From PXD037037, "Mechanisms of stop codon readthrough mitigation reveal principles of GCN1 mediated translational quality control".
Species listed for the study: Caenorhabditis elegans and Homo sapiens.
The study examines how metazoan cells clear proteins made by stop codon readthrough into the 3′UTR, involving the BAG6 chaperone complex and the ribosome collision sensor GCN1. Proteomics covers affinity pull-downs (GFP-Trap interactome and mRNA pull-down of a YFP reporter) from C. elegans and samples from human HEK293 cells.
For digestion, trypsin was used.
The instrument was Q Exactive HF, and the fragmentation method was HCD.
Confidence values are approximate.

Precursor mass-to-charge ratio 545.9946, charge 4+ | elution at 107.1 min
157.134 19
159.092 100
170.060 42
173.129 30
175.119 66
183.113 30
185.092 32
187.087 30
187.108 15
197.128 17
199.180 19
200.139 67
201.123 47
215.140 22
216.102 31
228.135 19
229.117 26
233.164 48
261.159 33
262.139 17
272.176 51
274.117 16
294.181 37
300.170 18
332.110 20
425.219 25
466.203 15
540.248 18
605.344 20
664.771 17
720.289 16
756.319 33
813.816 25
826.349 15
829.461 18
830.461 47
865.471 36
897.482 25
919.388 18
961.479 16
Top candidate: LWETSGHWQHYSEDMFK
Reliability: probable, 90%
Modifications: none
Formula: C100H133N25O29S
Precursor error: +3.3 ppm
Explained intensity: 28%
Cleavages seen: 7 of 16
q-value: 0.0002
Source protein: Threonine--tRNA ligase, cytoplasmic (tars-1, P52709)
Residues: 381-397
Observed mass: 2179.949 Da
Residues whose order the peaks leave open: L1-W2, E3-T4, S5-H10, S12-E13, F16-K17
Assigned peaks: immonium W 159.092, a2 272.176, y2 294.181, y6 756.319, y3 425.219, internal SED 332.110, y7 919.388, y4 540.248, b2 300.170, y13 2+ 826.349